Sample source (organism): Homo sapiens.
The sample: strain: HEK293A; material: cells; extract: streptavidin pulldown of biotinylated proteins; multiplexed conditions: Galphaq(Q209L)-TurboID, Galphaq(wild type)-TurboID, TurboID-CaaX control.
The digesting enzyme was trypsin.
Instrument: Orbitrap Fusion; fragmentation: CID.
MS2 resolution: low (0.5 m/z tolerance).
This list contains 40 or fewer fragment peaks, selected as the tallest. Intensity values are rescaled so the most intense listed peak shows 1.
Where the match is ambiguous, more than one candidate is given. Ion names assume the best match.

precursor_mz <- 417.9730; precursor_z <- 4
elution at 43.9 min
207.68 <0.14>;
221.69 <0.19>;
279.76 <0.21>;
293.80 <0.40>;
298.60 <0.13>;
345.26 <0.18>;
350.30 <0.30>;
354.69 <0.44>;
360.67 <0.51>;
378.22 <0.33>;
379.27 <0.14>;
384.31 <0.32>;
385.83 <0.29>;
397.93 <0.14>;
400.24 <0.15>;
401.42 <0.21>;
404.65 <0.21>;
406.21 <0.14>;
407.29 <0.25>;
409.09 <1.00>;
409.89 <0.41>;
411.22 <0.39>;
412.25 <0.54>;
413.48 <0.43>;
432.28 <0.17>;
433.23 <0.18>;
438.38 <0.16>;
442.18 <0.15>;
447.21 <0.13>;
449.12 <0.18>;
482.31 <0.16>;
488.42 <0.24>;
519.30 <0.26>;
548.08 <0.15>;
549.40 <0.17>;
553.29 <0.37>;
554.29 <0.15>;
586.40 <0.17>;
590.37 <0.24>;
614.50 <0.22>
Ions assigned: {"y3": 345.26, "y4": 432.28, "y5": 519.30, "y6": 590.37, "y13++": 614.50, "b1": 442.18, "b1++": 221.69, "b3": 586.40, "b3++": 293.80, "b4++": 350.30, "b9+++": 384.31, "y7++ or b8+++": 360.67}
What it could be:
#1 (tmtpro)-HSGIGHGQ(deam)ASSAVR: low, 55%
#2 (tmtpro)-HSGIGHGQASSAVR selected as M+1: low, 40%
Either deamidation, or the instrument picked a heavier isotope.
Protein: Filaggrin (FLG, P20930)